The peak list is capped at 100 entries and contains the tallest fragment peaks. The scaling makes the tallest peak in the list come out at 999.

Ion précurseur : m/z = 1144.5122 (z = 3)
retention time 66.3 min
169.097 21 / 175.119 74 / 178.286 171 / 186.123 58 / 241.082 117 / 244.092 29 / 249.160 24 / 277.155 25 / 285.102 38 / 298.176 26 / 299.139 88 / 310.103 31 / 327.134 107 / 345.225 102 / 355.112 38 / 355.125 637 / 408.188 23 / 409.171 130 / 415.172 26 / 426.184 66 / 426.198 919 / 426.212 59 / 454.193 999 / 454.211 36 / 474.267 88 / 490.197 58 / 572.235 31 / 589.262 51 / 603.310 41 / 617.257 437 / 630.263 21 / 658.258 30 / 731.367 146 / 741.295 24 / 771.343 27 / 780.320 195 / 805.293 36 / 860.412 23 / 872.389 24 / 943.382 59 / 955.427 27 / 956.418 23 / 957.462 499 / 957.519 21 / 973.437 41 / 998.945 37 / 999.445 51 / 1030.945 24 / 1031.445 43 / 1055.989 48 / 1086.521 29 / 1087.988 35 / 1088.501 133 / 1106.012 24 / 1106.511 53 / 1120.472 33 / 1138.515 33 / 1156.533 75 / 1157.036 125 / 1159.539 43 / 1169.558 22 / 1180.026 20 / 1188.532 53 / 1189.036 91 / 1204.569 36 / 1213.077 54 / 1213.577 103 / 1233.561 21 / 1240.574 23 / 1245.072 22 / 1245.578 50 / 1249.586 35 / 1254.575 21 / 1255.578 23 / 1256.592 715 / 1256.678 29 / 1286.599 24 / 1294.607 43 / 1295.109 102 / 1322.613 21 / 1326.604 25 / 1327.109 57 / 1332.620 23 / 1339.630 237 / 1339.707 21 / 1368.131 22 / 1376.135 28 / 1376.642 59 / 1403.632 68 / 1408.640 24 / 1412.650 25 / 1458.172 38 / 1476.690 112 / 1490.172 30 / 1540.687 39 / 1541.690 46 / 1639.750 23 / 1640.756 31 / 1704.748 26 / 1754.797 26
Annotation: y1 +R at 175.119, y3 +GI at 345.225, y4 +E at 474.267, y5 +E at 603.310, y7 +GA at 731.367, y8 +E at 860.412, y9 +P at 957.462, y10 +M at 1088.501, y11 +A at 1159.539, y12 +P at 1256.592, y13 +M(ox) at 1403.632, y14 +H at 1540.687, y18²⁺ at 1030.945, y21²⁺ +TTL at 1188.532, y22²⁺ +I at 1245.072, y23²⁺ +Y at 1326.604, b2 +(pyro)-QE at 241.082, b3 +N at 355.125, b4 +V at 454.193, b5 +Y at 617.257, b6 +Y at 780.320, b7 +Y at 943.382, y13-CH4SO at 1339.630, y14-CH4SO at 1476.690, y15-CH4SO at 1639.750, y18-CH4SO²⁺ at 998.945, y21-CH4SO²⁺ at 1156.533, y21-NH3²⁺ at 1180.026, y22-CH4SO²⁺ at 1213.077, y23-CH4SO²⁺ at 1294.607, a3 at 327.134, a4 at 426.198, a5 at 589.262, p-H2O³⁺ at 1138.515, PA internal at 169.097, EN internal at 244.092, YI-CO internal at 249.160, YI internal at 277.155, HM(ox) internal at 285.102, NYH internal at 415.172, YYY internal at 490.197, y18-CH4SO²⁺ isotope at 999.445, y18²⁺ isotope at 1031.445, y21-CH4SO²⁺ isotope at 1157.036, y21²⁺ isotope at 1189.036, y22-CH4SO²⁺ isotope at 1213.577, y22²⁺ isotope at 1245.578, y23-CH4SO²⁺ isotope at 1295.109, y23²⁺ isotope at 1327.109, y14 isotope at 1541.690, y15-CH4SO isotope at 1640.756
Hits:
- (pyro)-QENVYYYITTLNENYHM(ox)PAMPEGAEEGIR - 99%
Mods: cyclisation to pyroglutamate on the N-terminus and oxidation on M17
Chemical formula: C151H219N37O51S2
Calculated mass: 3430.5122 Da
Mass error: +0.7 ppm
Intensity explained: 80%
Organism: Escherichia coli
Order not fixed by the main ion series: Q1-E2, T9-L11, N12-Y15, G23-A24, G27-I28

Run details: Species: Escherichia coli. The sample: run type: fraction series; strain: K12; material: affinity pull-down eluate from cell lysate; genotype: SPA-tagged yacL; treatment: anti-FLAG pull-down, bait YacL; extract: sulfo-SDA crosslinked tryptic peptides, peptide size exclusion fraction; fraction: SEC fraction 06. enzyme=trypsin. Note that the instrument was Orbitrap Fusion Lumos.